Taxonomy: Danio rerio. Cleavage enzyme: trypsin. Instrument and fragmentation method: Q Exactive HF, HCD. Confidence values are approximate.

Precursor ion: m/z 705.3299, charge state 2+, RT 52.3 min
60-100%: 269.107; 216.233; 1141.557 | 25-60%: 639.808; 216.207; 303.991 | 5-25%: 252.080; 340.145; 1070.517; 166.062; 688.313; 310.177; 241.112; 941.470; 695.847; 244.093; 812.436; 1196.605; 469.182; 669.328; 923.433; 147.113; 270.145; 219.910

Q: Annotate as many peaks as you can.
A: y1 at 147.113; y2 at 310.177; y7 at 812.436; y8 at 941.470; y9 at 1070.517; y10 at 1141.557; y11++ at 639.808; b2 at 269.107; b3 at 340.145; b4 at 469.182; a2 at 241.112

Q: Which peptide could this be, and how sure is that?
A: MHAEEGLNAFYK, 99%

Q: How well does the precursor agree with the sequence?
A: theoretical_mz=705.3295; error=+0.5 ppm.